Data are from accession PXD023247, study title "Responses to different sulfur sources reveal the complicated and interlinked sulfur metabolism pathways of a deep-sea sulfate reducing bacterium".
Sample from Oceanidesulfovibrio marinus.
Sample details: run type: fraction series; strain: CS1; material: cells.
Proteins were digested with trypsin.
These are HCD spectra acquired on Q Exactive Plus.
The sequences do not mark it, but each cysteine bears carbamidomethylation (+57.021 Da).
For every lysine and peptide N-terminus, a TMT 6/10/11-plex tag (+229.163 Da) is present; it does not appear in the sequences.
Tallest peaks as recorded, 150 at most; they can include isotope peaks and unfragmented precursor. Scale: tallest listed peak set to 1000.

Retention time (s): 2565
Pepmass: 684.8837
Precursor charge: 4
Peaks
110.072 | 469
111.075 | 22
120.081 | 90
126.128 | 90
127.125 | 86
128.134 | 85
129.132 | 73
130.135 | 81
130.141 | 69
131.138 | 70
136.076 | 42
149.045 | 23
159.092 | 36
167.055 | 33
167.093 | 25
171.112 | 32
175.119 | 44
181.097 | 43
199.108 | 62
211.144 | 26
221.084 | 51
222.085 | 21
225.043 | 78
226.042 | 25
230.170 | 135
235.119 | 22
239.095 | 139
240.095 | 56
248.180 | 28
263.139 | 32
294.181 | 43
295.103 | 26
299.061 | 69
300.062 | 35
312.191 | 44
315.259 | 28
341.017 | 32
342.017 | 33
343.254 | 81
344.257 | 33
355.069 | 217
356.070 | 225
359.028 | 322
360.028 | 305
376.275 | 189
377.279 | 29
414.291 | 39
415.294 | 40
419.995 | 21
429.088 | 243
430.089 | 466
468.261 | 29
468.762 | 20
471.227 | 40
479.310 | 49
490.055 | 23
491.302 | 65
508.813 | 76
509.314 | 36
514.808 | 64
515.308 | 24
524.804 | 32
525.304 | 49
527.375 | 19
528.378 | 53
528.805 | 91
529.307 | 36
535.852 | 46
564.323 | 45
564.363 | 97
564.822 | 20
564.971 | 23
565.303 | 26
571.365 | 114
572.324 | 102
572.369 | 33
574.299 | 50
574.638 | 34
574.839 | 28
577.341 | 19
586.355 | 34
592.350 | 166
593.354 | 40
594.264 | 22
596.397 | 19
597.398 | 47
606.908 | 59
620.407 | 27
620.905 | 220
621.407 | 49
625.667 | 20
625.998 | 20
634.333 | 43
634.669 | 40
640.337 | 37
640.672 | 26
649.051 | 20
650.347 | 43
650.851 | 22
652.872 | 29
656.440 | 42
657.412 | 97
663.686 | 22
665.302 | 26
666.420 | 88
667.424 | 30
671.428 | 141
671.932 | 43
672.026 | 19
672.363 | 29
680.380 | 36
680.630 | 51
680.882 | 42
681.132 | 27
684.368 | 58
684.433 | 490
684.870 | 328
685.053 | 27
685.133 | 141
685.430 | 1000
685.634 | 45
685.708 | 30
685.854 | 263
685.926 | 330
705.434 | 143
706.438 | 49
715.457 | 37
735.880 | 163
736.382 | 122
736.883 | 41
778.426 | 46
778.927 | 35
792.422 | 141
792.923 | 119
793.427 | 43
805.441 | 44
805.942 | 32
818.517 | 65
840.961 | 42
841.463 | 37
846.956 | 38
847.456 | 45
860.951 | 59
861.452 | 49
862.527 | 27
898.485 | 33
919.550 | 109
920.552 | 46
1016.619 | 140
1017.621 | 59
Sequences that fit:
- LTIGTFGHAGDGNLHPTILTDK (almost certain, 99%)
Formula: C117[13C]8H200N30[15N]2O36
Error: +1.6 ppm
Explained intensity: 36%
From protein: FAD-binding protein (DQK91_10490, A0A6P1ZFW2)
Species: Oceanidesulfovibrio marinus
Measured neutral mass: 2735.506 Da
Peaks accounted for: 376.275: y1 | 491.302: y2 | 592.350: y3 | 705.434: y4 | 818.517: y5 | 1016.619: y7 | 508.813: y7²⁺ | 577.341: y8²⁺ | 805.441: y13²⁺ | 840.961: y14²⁺ | 625.667: y16³⁺ | 343.254: b1 | 715.457: b5 | 862.527: b6 | 919.550: b7 | 528.805: b8²⁺ | 564.323: b9²⁺ | 650.347: b11²⁺ | 735.880: b13²⁺ | 792.422: b14²⁺ | 860.951: b15²⁺ | 574.299: b15³⁺ | 640.337: b17³⁺ | 596.397: b4-H2O | 315.259: a1 | 680.380: prec-H2O⁴⁺ | 680.630: prec-NH3⁴⁺ | 294.181: int. PTI-H2O | 312.191: int. PTI | 110.072: H immonium | 120.081: F immonium | 230.170: tag ion | 126.128: tag reporter | 127.125: tag reporter | 128.134: tag reporter | 129.132: tag reporter | 130.135: tag reporter | 130.141: tag reporter | 131.138: tag reporter | 111.075: H immonium+i | 344.257: b1+i | 377.279: y1+i | 509.314: y7²⁺+i | 529.307: b8²⁺+i | 564.822: b9²⁺+i | 574.638: b15³⁺+i | 593.354: y3+i | 625.998: y16³⁺+i | 640.672: b17³⁺+i | 650.851: b11²⁺+i | 680.882: prec-NH3⁴⁺+i | 681.132: prec-NH3⁴⁺+2i | 706.438: y4+i | 736.382: b13²⁺+i | 736.883: b13²⁺+2i | 792.923: b14²⁺+i | 793.427: b14²⁺+2i | 805.942: y13²⁺+i | 841.463: y14²⁺+i | 861.452: b15²⁺+i | 920.552: b7+i | 1017.621: y7+i